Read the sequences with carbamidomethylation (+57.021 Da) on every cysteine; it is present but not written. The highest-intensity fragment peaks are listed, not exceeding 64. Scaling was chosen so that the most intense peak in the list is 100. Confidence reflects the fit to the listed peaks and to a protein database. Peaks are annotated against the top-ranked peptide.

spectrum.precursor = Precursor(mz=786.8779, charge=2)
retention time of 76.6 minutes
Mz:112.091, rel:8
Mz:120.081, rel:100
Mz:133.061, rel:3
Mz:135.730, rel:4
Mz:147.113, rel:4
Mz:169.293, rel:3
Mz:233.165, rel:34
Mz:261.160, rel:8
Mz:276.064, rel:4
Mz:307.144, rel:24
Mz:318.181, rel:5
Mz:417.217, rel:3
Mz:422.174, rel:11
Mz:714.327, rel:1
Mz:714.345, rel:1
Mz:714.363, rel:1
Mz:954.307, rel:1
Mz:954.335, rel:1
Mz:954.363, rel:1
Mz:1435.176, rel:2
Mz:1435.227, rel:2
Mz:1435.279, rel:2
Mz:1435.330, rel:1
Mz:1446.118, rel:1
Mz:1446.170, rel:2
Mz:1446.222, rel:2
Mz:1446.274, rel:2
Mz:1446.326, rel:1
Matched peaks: y1 147.113, y2 307.144, y3 422.174, b2 261.160, a2 233.165, int(DC) 276.064, immonium F 120.081
Proposed sequence: FLDCFLELIDCK
P(correct): 90%
Modified residues: only the fixed ones
Elemental formula: C71H109N15O21S2
Theoretical neutral mass: 1571.7364 Da
Mass error: +3.1 ppm
Matched intensity: 79%
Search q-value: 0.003
Protein: PD-(D/E)XK nuclease superfamily protein (TPE_0471, S5ZK66)
Neutral mass: 1571.741 Da

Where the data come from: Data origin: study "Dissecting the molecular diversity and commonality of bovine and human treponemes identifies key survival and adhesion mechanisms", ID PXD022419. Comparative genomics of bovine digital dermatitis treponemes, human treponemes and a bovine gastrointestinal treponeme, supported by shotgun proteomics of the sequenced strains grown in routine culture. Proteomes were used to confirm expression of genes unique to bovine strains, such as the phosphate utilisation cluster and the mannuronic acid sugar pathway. Recorded for this sample: organism: Treponema pedis; material: cell pellet. The peptides result from digestion with trypsin. Instrument used: Q Exactive.